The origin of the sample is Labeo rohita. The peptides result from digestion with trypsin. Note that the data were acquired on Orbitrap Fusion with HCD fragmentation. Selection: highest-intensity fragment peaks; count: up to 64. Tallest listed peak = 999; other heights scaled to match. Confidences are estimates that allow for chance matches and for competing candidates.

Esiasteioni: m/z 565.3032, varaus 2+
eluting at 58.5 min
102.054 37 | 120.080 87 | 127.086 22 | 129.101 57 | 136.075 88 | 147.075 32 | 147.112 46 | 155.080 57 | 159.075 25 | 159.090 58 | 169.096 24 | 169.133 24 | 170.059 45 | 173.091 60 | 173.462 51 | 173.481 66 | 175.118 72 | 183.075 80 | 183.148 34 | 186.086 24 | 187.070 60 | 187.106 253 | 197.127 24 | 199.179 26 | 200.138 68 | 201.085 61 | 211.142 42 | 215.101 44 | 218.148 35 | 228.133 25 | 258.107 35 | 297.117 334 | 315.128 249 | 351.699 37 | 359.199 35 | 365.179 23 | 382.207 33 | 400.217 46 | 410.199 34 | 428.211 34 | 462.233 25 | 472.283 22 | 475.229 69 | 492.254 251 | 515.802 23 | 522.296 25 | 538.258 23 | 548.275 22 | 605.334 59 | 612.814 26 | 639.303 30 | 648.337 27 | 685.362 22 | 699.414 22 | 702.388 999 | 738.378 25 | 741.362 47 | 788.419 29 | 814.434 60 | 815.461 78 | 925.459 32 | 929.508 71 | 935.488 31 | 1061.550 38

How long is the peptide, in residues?
10 residues in total.

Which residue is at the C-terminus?
Arginine, written R.

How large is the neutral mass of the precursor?
Neutral mass: 1128.592 Da; formula: (m/z − 1.00728) × 2.

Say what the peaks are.
102.054 [a1] | 127.086 [internal-PG-CO] | 136.075 [imm(Y)] | 155.080 [internal-PG] | 173.091 [a2] | 175.118 [y1] | 183.075 [b2-H2O] | 183.148 [internal-LP-CO] | 186.086 [internal-AN] | 200.138 [internal-NL-CO] | 201.085 [b2] | 211.142 [internal-LP] | 228.133 [internal-NL] | 297.117 [b3-H2O] | 315.128 [b3] | 351.699 [y6++] | 400.217 [a4] | 410.199 [b4-H2O] | 428.211 [b4] | 475.229 [y4-NH3] | 492.254 [y4] | 605.334 [y5] | 685.362 [y6-NH3] | 702.388 [y6] | 929.508 [y8]

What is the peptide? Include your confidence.
EANLPLPGYR
Conf.: 99%

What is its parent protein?
Plastin-2 (ROHU_026910, A0A498MAX9), residues 41 to 50; the same sequence is also encoded elsewhere (other genes: 1).

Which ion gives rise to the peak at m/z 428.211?
You are looking at b4 at m/z 428.211, which corresponds to the first 4 residues (EANL), charge 1+.

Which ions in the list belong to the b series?
b2, b3 and b4.

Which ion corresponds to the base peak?
The signal at m/z 702.388 is annotated y6: the last 6 residues (PLPGYR), charge 1+.